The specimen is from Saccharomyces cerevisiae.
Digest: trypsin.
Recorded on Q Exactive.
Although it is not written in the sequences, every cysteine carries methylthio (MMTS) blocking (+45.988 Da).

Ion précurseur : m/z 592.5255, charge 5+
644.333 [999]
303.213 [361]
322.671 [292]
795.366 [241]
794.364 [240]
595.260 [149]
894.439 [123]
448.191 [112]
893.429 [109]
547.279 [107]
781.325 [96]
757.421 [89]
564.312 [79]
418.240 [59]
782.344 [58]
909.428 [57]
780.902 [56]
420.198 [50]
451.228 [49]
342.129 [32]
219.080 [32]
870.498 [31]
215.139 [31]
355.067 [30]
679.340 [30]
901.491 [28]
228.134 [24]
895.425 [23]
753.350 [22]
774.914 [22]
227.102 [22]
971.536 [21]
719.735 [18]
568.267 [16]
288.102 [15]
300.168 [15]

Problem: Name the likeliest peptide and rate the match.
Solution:
1. [Gln->pyro-Glu]-QQAHFWKPVLNLDKLWTLIPEDKR, 99%

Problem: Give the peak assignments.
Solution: internal-TL at 215.139 | internal-PE at 227.102 | internal-LN at 228.134 | internal-LW at 300.168 | y2 at 303.213 | y5^2 at 322.671 | internal-PED at 342.129 | y3 at 418.240 | a4 at 420.198 | b4 at 448.191 | y4 at 547.279 | b5 at 595.260 | y5 at 644.333 | y6 at 757.421 | b13^2 at 780.902 | y7 at 870.498 | b15^2 at 901.491 | b7 at 909.428 | y8 at 971.536

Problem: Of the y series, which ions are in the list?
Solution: y2, y3, y4, y5, y6, y7 and y8.

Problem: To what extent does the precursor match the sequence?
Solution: m/z (calc) = 592.5256; error = -0.2 ppm.

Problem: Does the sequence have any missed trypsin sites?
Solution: 2 altogether: after K14 and K23.